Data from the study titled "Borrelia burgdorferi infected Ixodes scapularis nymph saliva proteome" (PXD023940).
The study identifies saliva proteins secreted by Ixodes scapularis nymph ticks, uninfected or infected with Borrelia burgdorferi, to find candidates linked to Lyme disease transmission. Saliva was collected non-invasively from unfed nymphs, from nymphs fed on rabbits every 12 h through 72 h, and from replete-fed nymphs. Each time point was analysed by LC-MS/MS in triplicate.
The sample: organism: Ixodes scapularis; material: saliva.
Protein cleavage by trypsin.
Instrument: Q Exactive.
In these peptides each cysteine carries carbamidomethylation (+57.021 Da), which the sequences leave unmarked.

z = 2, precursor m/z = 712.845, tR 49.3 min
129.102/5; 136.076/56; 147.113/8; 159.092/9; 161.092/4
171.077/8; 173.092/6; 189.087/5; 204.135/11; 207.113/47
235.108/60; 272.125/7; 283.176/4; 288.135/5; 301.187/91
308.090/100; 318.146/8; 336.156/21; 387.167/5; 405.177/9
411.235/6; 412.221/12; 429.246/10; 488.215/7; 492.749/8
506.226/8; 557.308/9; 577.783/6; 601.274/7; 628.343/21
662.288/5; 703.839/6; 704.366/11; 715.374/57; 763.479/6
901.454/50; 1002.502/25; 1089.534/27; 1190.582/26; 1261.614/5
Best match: YATSTWSAQQPGK (confident)
Mods: none | Calculated mass: 1423.6732 Da | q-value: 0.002 | Neutral mass: 1423.675 Da | Residues whose order the peaks leave open: none
Peak labels:
y1 +K: 147.11
y2 +G: 204.14
y3 +P: 301.19
y4 +Q: 429.25
y5 +Q: 557.31
y6 +A: 628.34
y7 +S: 715.37
y8 +W: 901.45
y9 +T: 1002.50
y10 +S: 1089.53
y11 +T: 1190.58
y12 +A: 1261.61
b2 +YA: 235.11
b3 +T: 336.16
y1-H2O: 129.10
y3-H2O: 283.18
y4-H2O: 411.24
y4-NH3: 412.22
y9-H2O++: 492.75
b3-H2O: 318.15
b4-H2O: 405.18
b5-H2O: 506.23
a2: 207.11
precursor-H2O++: 703.84
int TS-CO: 161.09
int TS-H2O: 171.08
int AT: 173.09
int TS: 189.09
int TW: 288.14
immonium Y: 136.08
immonium W: 159.09